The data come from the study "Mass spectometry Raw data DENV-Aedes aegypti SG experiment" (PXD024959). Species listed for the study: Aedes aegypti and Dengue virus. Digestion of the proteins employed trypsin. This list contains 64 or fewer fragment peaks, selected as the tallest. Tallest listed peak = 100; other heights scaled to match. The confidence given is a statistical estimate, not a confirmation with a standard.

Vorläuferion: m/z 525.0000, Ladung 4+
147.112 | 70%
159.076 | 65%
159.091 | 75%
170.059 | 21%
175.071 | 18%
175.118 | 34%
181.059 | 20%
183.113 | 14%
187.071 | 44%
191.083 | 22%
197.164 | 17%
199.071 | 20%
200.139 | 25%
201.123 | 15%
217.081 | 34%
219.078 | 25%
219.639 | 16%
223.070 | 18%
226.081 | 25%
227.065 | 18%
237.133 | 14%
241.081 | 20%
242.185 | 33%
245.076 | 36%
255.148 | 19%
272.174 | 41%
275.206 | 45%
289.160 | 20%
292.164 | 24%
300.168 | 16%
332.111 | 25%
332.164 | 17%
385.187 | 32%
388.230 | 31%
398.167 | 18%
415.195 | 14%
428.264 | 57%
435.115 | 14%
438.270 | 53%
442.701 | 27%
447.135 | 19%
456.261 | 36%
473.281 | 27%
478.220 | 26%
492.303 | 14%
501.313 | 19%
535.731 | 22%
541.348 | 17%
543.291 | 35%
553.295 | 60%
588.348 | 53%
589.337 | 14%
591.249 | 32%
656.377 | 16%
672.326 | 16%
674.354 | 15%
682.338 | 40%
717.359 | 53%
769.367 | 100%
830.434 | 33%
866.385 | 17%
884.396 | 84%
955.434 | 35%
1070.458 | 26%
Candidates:
1. IKWLDENQDADSEDYKK - 99%
Modified residues: none
Molecular formula: C91H137N23O34
Share of listed intensity explained: 64%
Bond coverage: 13 of 16
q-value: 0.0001
Organism: Aedes aegypti
Stretches of unproven order: I1-K2, E6-Q8
Peaks accounted for:
147.112 | 70% "y1"
159.076 | 65% "internal DA-28"
159.091 | 75% "immonium W"
170.059 | 21% "unassigned"
175.071 | 18% "unassigned"
175.118 | 34% "unassigned"
181.059 | 20% "unassigned"
183.113 | 14% "unassigned"
187.071 | 44% "internal DA"
191.083 | 22% "unassigned"
197.164 | 17% "unassigned"
199.071 | 20% "internal SE-18"
200.139 | 25% "unassigned"
201.123 | 15% "unassigned"
217.081 | 34% "internal SE"
219.078 | 25% "unassigned"
219.639 | 16% "y3^2"
223.070 | 18% "unassigned"
226.081 | 25% "unassigned"
227.065 | 18% "internal DE-18"
237.133 | 14% "unassigned"
241.081 | 20% "unassigned"
242.185 | 33% "b2"
245.076 | 36% "internal DE"
255.148 | 19% "unassigned"
272.174 | 41% "internal WL-28"
275.206 | 45% "y2"
289.160 | 20% "unassigned"
292.164 | 24% "internal YK"
300.168 | 16% "internal WL"
332.111 | 25% "unassigned"
332.164 | 17% "unassigned"
385.187 | 32% "y6^2"
388.230 | 31% "unassigned"
398.167 | 18% "unassigned"
415.195 | 14% "internal WLD"
428.264 | 57% "b3"
435.115 | 14% "unassigned"
438.270 | 53% "y3"
442.701 | 27% "y7^2"
447.135 | 19% "internal DSED"
456.261 | 36% "unassigned"
473.281 | 27% "unassigned"
478.220 | 26% "y8^2"
492.303 | 14% "unassigned"
501.313 | 19% "unassigned"
535.731 | 22% "y9^2"
541.348 | 17% "b4"
543.291 | 35% "internal KWLD"
553.295 | 60% "y4"
588.348 | 53% "unassigned"
589.337 | 14% "unassigned"
591.249 | 32% "y10-17^2"
656.377 | 16% "b5"
672.326 | 16% "unassigned"
674.354 | 15% "unassigned"
682.338 | 40% "y5"
717.359 | 53% "unassigned"
769.367 | 100% "y6"
830.434 | 33% "unassigned"
866.385 | 17% "y7-18"
884.396 | 84% "y7"
955.434 | 35% "y8"
1070.458 | 26% "y9"